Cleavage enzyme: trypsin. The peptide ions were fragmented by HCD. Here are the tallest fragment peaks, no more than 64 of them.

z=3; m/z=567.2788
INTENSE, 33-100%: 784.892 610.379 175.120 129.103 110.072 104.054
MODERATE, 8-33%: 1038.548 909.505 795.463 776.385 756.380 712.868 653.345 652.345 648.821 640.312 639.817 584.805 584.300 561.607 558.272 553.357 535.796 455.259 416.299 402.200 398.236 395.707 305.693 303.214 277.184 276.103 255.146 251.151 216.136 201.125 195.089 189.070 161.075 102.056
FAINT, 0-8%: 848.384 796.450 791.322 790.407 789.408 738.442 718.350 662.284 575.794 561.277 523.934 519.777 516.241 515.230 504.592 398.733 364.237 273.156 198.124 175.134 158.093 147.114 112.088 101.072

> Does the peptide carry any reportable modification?
None.

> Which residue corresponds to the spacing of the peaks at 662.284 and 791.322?
It works out to 129.038, which fits glutamate (E) (residue mass 129.043).

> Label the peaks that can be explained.
175.120 = y1 +R | 303.214 = y2 +K | 416.299 = y3 +L | 553.357 = y4 +H | 277.184 = y4++ | 610.379 = y5 +G | 305.693 = y5++ | 738.442 = y6 +Q | 795.463 = y7 +G | 398.236 = y7++ | 909.505 = y8 +N | 455.259 = y8++ | 1038.548 = y9 +E | 519.777 = y9++ | 584.300 = y10++ +E | 648.821 = y11++ +E | 712.868 = y12++ +K | 756.380 = y13++ +S | 504.592 = y13+++ | 784.892 = y14++ +G | 189.070 = b2 +MG | 276.103 = b3 +S | 662.284 = b6 +KEE | 791.322 = b7 +E | 158.093 = y1-NH3 | 575.794 = y10-NH3++ | 639.817 = y11-H2O++ | 640.312 = y11-NH3++ | 776.385 = y14-NH3++ | 515.230 = b5-H2O | 161.075 = a2 | 561.277 = precursor-H2O+++ | 561.607 = precursor-NH3+++ | 195.089 = int GH | 198.124 = int SK-H2O | 216.136 = int SK | 251.151 = int HL | 255.146 = int GSK-H2O | 273.156 = int GSK | 402.200 = int GSKE | 101.072 = immonium Q | 102.056 = immonium E | 104.054 = immonium M | 110.072 = immonium H | 112.088 = immonium R-NH3 | 584.805 = y10++ isotope

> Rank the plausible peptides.
MGSKEEENGQGHLKR (99%)